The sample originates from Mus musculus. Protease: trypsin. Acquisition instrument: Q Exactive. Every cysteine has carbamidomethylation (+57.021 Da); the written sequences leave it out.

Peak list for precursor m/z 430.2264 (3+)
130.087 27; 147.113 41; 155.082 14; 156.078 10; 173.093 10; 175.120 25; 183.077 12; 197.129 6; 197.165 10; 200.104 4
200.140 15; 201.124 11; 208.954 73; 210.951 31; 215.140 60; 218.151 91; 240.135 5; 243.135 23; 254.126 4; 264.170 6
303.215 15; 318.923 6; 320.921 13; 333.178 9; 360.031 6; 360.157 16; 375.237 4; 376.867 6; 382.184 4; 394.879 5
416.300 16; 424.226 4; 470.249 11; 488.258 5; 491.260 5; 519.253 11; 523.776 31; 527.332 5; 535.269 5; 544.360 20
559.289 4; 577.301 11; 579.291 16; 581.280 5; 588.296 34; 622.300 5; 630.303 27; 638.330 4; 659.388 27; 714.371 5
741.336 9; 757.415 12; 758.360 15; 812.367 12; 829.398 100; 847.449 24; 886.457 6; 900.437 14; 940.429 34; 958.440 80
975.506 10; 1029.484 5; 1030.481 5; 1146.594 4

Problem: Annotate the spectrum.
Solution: 147.11 is y1, 218.15 is y2, 333.18 is y3, 577.30 is y5, 847.45 is y7, 424.23 is y7²⁺, 975.51 is y8, 488.26 is y8²⁺, 523.78 is y9²⁺, 588.30 is y10²⁺, 243.14 is b2, 130.09 is y1-NH3, 200.14 is y2-H2O, 201.12 is y2-NH3, 559.29 is y5-H2O, 579.29 is y10-H2O²⁺, 215.14 is a2, 360.16 is int PFD, 470.25 is int AQNR

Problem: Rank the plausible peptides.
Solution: IEAQNRPFDAK
Match probability: 0.99
Alternatives: none in contention

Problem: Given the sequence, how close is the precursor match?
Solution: theoretical_mz=430.2263; error=+0.2 ppm.

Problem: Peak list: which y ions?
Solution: y1, y2, y3, y5, y7, y8, y9 and y10.